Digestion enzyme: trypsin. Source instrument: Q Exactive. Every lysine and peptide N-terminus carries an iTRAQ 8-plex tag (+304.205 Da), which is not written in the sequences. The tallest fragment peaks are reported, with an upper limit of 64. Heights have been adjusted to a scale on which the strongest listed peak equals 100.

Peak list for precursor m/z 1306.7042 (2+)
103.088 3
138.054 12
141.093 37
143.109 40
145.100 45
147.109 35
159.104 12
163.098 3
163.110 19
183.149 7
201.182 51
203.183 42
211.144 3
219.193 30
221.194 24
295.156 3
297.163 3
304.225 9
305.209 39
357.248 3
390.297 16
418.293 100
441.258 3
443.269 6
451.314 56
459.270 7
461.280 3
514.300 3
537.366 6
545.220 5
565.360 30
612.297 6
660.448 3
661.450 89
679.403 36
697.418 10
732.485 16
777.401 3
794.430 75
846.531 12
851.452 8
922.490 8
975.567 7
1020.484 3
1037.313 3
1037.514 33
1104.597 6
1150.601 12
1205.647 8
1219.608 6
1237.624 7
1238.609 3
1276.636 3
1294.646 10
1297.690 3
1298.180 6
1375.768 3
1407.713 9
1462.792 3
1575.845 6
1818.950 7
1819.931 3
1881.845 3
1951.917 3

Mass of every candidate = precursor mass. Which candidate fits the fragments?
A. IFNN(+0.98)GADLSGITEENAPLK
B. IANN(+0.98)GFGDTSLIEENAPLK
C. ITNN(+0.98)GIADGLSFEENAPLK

Candidate A. Counting the matched b and y ions gives 20 for A, 8 for B and 8 for C.

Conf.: secure, 99%
Annotated peaks:
mz,ion
183.149,internal PL-CO
211.144,internal PL
305.209,whole tag
390.297,a1
418.293,b1
451.314,y1
537.366,a2
565.360,b2
661.450,y3
679.403,b3
732.485,y4
777.401,b4-NH3
794.430,b4
846.531,y5
851.452,b5
922.490,b6
975.567,y6
1020.484,b7-NH3
1037.514,b7
1104.597,y7
1150.601,b8
1205.647,y8
1219.608,b9-H2O
1237.624,b9
1276.636,b10-H2O
1294.646,b10
1297.690,prec-H2O^2
1298.180,prec-NH3^2
1375.768,y10
1407.713,b11
1462.792,y11
1818.950,y15
1951.917,b16